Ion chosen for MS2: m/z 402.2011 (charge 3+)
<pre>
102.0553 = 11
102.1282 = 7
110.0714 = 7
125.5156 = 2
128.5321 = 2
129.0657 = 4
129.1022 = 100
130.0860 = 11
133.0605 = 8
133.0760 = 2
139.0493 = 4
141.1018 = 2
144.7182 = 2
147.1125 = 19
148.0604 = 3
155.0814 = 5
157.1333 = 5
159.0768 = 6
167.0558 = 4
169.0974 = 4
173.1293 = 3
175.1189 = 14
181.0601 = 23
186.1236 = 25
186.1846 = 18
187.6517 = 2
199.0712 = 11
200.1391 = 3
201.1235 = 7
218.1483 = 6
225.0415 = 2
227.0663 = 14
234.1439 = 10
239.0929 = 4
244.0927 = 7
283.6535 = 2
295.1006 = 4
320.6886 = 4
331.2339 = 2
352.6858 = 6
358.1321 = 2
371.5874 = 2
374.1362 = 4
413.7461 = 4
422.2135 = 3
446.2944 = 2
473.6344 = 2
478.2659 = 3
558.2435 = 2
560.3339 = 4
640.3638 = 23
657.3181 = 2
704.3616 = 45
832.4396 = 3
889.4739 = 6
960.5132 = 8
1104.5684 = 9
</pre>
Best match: EDAGKPEM(ox)LAK
ID confidence: confident, 99%
PTMs: oxidation on M8 | Calculated mass: 1203.5805 Da | Error: +0.8 ppm | Explained intensity: 55% | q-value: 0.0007 | Source protein: Heterogeneous nuclear ribonucleoprotein A0,-like (hnrnpa0l, Q7ZU48) | Position in protein: 85-95 | Taxon: Danio rerio | Measured neutral mass: 1203.581 Da | Order not fixed by the main ion series: E1-D2, G4-K5, P6-E7
Fragment annotation:
<pre>
102.0553 = 11 a1
102.1282 = 7 unassigned
110.0714 = 7 unassigned
125.5156 = 2 unassigned
128.5321 = 2 unassigned
129.0657 = 4 unassigned
129.1022 = 100 y1-H2O
130.0860 = 11 y1-NH3
133.0605 = 8 unassigned
133.0760 = 2 unassigned
139.0493 = 4 unassigned
141.1018 = 2 unassigned
144.7182 = 2 unassigned
147.1125 = 19 y1
148.0604 = 3 unassigned
155.0814 = 5 unassigned
157.1333 = 5 unassigned
159.0768 = 6 unassigned
167.0558 = 4 unassigned
169.0974 = 4 unassigned
173.1293 = 3 unassigned
175.1189 = 14 unassigned
181.0601 = 23 unassigned
186.1236 = 25 unassigned
186.1846 = 18 unassigned
187.6517 = 2 unassigned
199.0712 = 11 unassigned
200.1391 = 3 y2-H2O
201.1235 = 7 y2-NH3
218.1483 = 6 y2
225.0415 = 2 unassigned
227.0663 = 14 b2-H2O
234.1439 = 10 unassigned
239.0929 = 4 unassigned
244.0927 = 7 int(DAG)
283.6535 = 2 unassigned
295.1006 = 4 unassigned
320.6886 = 4 unassigned
331.2339 = 2 y3
352.6858 = 6 y6 2+
358.1321 = 2 unassigned
371.5874 = 2 unassigned
374.1362 = 4 int(PEM(ox))
413.7461 = 4 unassigned
422.2135 = 3 unassigned
446.2944 = 2 unassigned
473.6344 = 2 unassigned
478.2659 = 3 y4
558.2435 = 2 unassigned
560.3339 = 4 unassigned
640.3638 = 23 y6-CH4SO
657.3181 = 2 unassigned
704.3616 = 45 y6
832.4396 = 3 unassigned
889.4739 = 6 y8
960.5132 = 8 y9
1104.5684 = 9 unassigned
</pre>

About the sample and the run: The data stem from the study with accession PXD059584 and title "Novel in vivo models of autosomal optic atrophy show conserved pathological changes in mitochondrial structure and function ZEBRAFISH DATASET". Organism(s): Danio rerio. Enzyme used for proteolysis: trypsin. MS instrument: Q Exactive. Multiply charged fragments may be listed at their singly charged m/z, since the data were charge-deconvoluted.